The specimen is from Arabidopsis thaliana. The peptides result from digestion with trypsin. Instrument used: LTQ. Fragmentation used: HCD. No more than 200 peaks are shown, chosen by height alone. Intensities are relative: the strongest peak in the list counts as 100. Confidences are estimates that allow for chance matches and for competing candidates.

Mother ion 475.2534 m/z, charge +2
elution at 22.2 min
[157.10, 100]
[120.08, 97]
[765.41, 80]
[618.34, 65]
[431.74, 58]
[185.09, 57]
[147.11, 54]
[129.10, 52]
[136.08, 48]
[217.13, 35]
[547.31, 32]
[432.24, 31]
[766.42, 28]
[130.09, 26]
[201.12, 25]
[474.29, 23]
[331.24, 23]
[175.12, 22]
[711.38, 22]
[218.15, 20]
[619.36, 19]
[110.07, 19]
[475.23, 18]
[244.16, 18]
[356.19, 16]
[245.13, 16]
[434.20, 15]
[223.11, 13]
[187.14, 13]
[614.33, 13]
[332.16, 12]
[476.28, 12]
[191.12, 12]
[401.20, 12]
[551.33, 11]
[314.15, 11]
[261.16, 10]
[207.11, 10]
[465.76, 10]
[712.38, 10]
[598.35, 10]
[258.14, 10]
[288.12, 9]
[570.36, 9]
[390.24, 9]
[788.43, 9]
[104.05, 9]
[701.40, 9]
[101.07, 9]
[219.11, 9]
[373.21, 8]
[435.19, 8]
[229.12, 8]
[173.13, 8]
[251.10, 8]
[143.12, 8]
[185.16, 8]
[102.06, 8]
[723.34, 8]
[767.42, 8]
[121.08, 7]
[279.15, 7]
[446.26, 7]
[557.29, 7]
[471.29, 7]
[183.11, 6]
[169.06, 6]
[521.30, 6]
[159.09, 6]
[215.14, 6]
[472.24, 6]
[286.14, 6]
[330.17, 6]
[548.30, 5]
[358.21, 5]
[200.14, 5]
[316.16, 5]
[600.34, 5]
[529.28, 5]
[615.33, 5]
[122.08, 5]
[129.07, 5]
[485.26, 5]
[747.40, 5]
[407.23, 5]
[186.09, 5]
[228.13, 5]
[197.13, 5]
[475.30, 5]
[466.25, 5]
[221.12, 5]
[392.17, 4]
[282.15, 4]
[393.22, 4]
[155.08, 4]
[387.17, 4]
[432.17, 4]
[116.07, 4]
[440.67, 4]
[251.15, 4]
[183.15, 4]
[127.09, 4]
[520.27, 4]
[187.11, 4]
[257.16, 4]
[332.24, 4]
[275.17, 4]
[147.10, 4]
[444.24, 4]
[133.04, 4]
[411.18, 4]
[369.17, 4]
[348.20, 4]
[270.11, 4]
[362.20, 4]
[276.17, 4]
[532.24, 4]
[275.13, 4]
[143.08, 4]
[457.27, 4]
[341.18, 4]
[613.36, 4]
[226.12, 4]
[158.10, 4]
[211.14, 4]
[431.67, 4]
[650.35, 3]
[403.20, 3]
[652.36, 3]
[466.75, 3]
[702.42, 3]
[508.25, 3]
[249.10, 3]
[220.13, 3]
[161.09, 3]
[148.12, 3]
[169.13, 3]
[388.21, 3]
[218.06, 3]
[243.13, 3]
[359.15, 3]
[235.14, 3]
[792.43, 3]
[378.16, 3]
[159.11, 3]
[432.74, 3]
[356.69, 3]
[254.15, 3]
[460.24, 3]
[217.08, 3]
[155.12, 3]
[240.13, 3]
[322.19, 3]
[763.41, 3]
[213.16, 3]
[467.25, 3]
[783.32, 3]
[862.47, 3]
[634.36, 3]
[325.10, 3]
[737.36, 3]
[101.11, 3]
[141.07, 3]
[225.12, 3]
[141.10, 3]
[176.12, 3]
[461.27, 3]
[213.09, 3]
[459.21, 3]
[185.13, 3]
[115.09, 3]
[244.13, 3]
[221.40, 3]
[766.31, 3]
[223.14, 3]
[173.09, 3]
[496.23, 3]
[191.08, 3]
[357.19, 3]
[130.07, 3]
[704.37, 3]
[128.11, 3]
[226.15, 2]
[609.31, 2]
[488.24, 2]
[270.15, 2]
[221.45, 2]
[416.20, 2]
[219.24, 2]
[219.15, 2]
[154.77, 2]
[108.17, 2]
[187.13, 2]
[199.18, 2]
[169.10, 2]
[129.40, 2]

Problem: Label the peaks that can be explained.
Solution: 147.11: y1 | 218.15: y2 | 331.24: y3 | 446.26: y4 | 547.31: y5 | 618.34: y6 | 765.41: y7 | 862.47: y8 | 431.74: y8²⁺ | 185.09: b2 | 332.16: b3 | 403.20: b4 | 129.10: y1-H2O | 130.09: y1-NH3 | 200.14: y2-H2O | 201.12: y2-NH3 | 600.34: y6-H2O | 747.40: y7-H2O | 314.15: b3-H2O | 157.10: a2 | 155.08: int AT-H2O | 173.09: int AT | 185.13: int LA | 191.12: int FA-CO | 217.08: int TD | 217.13: int PF-CO | 219.11: int FA | 229.12: int DL | 245.13: int PF | 270.11: int ATD-H2O | 288.12: int ATD | 316.16: int PFA | 330.17: int TDL | 401.20: int ATDL | 435.19: int FATD | 532.24: int PFATD | 101.11: imm K | 120.08: imm F | 121.08: imm F M+1 | 148.12: y1 M+1 | 158.10: a2 M+1 | 332.24: y3 M+1 | 432.24: y8²⁺ M+1 | 432.74: y8²⁺ M+2 | 766.42: y7 M+1

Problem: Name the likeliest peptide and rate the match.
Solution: SPFATDLAK 0.99

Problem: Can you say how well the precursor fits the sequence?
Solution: Error +0.6 ppm vs. calculated m/z 475.2531.

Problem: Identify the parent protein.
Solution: Protein NUCLEAR FUSION DEFECTIVE 2 (NFD2, Q9FYL8), residues 42 to 50.